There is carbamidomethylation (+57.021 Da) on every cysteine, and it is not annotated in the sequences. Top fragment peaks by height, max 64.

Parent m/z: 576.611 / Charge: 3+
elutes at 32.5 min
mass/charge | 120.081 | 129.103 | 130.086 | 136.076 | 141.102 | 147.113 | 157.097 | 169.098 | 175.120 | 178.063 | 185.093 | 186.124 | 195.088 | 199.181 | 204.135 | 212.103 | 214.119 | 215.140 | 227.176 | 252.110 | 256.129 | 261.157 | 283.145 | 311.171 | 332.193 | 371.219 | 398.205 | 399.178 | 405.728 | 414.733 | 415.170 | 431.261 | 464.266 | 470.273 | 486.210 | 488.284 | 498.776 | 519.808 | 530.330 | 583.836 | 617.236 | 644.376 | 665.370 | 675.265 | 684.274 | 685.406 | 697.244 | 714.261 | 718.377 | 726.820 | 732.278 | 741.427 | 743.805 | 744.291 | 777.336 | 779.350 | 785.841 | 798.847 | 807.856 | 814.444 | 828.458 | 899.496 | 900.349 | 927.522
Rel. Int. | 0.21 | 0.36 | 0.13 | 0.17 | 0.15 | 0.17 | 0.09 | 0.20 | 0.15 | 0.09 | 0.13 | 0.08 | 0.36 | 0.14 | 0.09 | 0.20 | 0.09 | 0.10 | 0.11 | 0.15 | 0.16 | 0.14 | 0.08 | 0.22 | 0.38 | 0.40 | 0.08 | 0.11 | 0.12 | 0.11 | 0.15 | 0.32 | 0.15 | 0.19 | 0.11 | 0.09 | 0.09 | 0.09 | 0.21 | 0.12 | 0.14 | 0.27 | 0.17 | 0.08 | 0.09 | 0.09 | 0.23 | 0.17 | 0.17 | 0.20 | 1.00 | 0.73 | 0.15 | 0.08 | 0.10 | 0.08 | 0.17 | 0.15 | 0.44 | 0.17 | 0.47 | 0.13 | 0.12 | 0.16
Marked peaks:
ion	m/z
y1	147.113
y2	204.135
y3	261.157
y4	332.193
y5	431.261
y6	530.330
y7	644.376
y8	741.427
y8++	371.219
y9	828.458
y9++	414.733
y10	899.496
y11++	498.776
b2	195.088
b3	252.110
b4	399.178
b5	486.210
b7	732.278
b8++	415.170
y1-H2O	129.103
y1-NH3	130.086
y2-H2O	186.124
y9-H2O++	405.728
b7-H2O	714.261
PA-CO internal	141.102
SP-CO internal	157.097
PA internal	169.098
SP internal	185.093
PN internal	212.103
NV internal	214.119
PAS internal	256.129
PNV internal	311.171
SPNV internal	398.205
imm(F)	120.081
ID: GHGFSMDPASPNVVAGGK (confidence 99%)
Modifications: none
Calculated mass: 1726.8097 Da
Matched intensity: 64%
Backbone bonds with an ion: 15 of 17
Precursor neutral mass: 1726.811 Da
Residues whose order the peaks leave open: G1-H2, M6-D7

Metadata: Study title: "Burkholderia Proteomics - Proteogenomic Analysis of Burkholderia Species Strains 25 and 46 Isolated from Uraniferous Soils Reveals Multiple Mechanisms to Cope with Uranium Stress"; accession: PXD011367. Sample origin: Burkholderia sp. H5.7(2011). The sample: strain: SRS-46; genome: SAMN08567954; material: cells; treatment: untreated (no uranium); dose: 0 µM uranium; time: 1 day; medium: 4 M medium with 0.04% yeast extract. Protein digestion was performed with trypsin. Instrument = Q Exactive.